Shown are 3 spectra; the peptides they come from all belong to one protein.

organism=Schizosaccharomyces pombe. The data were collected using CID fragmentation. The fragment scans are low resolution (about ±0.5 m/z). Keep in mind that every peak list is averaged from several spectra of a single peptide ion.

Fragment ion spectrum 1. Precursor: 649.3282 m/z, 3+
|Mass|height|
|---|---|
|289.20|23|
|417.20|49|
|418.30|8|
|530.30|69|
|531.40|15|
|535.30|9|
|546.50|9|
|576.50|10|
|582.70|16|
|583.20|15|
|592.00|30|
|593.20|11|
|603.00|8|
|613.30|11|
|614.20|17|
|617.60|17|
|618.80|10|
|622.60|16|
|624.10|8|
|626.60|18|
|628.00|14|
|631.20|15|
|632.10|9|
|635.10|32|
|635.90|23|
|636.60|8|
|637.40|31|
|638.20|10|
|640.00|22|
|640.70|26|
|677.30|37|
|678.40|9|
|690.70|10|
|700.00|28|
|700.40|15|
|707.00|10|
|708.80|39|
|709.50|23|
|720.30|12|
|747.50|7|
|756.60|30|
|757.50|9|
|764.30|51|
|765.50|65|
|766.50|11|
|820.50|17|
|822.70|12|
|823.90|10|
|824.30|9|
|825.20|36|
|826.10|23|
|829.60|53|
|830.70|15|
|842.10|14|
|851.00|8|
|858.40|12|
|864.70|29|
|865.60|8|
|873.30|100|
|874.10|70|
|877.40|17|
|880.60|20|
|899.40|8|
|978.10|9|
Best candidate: TVVNHPNFC[+57.0215]LSFLQGGR
ID confidence: 0.99
Fragment annotation: y3+ = 289.20, y4+ = 417.20, y5+ = 530.30, y6+ = 677.30, y7+ = 764.30, y8+ = 877.40, y15++ = 873.30, b9++ = 535.30, b10++ = 592.00, b11++ = 635.10, b12++ = 708.80, b13++ = 765.50, b14++ = 829.60, y7-NH3+ = 747.50, y4+ isotope = 418.30, y5+ isotope = 531.40, y6+ isotope = 678.40

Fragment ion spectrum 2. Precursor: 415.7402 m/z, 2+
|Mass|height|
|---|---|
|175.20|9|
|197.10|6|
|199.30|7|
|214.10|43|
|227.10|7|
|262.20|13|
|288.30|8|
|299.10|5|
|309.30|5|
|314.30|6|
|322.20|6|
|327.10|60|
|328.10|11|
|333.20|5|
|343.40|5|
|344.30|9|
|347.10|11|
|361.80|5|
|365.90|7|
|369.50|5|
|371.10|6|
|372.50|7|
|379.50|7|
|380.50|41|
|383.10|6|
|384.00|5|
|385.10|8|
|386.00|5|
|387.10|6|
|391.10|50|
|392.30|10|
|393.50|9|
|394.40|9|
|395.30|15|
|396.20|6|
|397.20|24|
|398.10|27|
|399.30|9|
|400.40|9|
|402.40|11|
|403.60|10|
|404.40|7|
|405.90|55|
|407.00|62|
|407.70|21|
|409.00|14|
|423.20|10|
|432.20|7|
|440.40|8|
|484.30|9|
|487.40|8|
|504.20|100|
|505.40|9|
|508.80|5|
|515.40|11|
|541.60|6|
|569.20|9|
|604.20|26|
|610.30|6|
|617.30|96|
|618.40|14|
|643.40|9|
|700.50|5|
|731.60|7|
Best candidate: VNILESR
ID confidence: 0.99
Fragment annotation: y1+ = 175.20, y2+ = 262.20, y3+ = 391.10, y4+ = 504.20, y5+ = 617.30, b2+ = 214.10, b3+ = 327.10, b5+ = 569.20, b2-NH3+ = 197.10, b4-NH3+ = 423.20, a3+ = 299.10, p-H2O++ = 407.00, y3+ isotope = 392.30, y4+ isotope = 505.40, y5+ isotope = 618.40

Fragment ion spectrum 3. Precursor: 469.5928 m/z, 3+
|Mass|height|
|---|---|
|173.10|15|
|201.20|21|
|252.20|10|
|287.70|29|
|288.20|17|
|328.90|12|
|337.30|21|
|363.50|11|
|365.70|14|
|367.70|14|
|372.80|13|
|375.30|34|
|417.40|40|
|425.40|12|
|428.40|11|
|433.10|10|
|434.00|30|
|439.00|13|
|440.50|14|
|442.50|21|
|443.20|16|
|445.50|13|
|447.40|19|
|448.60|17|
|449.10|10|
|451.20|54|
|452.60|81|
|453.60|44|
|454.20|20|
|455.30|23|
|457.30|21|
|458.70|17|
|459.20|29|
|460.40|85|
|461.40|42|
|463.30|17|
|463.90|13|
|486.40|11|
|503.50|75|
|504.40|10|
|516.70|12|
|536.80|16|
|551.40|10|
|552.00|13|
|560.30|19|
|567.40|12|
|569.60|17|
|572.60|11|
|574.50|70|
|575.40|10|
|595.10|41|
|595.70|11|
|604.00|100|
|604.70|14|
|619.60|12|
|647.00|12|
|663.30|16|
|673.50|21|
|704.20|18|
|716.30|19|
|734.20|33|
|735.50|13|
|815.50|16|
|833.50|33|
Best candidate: TVVAEYAVAQSLR
ID confidence: 0.99
Fragment annotation: y2+ = 288.20, y3+ = 375.30, y4+ = 503.50, y5+ = 574.50, y6+ = 673.50, y6++ = 337.30, y7++ = 372.80, y11++ = 604.00, b2+ = 201.20, b7++ = 367.70, b8+ = 833.50, b8++ = 417.40, b9++ = 452.60, b11++ = 560.30, b8-H2O+ = 815.50, y4+ isotope = 504.40, y5+ isotope = 575.40

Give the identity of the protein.
ATP-dependent RNA helicase mtr4 (mtr4, O14232).

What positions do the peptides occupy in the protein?
TVVAEYAVAQSLR (227-239), TVVNHPNFCLSFLQGGR (710-726), VNILESR (871-877).

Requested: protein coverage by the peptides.
3% of the sequence (37 out of 1117 residues).